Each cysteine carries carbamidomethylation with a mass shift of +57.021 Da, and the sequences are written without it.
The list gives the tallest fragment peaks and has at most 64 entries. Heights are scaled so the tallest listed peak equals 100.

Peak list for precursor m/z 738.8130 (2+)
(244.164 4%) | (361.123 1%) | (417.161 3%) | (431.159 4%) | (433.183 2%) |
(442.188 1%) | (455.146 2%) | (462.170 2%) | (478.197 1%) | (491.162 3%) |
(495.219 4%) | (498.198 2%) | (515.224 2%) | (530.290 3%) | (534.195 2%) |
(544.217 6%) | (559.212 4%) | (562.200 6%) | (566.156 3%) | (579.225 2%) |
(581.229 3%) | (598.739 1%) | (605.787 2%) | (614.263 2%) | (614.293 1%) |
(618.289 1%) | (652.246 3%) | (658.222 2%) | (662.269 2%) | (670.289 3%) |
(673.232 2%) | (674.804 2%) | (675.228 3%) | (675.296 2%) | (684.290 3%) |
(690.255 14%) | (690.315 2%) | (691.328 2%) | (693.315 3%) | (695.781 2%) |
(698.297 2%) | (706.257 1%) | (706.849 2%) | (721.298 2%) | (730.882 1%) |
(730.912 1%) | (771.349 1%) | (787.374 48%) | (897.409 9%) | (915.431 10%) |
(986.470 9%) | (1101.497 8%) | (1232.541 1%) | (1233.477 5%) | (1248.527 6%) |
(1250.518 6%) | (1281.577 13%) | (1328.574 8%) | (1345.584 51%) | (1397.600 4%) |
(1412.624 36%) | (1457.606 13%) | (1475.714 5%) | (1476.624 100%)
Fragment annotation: y2 244.164, y5 530.290, y6 690.315, y7 787.374, y8 915.431, y9 986.470, y10 1101.497, y11 1248.527, y12 1345.584, b4 491.162, b5 562.200, b6 690.255, b11 1233.477, y12-CH4SO 1281.577, b5-CH4SO 498.198, b6-NH3 673.232, parent 1476.624, int. PM[+15.9949]DA 431.159, int. PCTGQ 544.217
Top hit: MPM[+15.9949]DAQPCTGQPK, 98%
Elemental formula: C59H97N17O21S3
Calculated mass: 1475.6207 Da
Precursor mass error: -6.3 ppm
Matched intensity: 65%
Bond coverage: 9 of 12
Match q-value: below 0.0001
Neutral mass: 1475.611 Da
Order taken from the database: T9-Q11, P12-K13

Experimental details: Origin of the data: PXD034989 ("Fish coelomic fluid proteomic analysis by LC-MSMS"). Proteins were proteolysed with trypsin. The instrument was timsTOF Pro.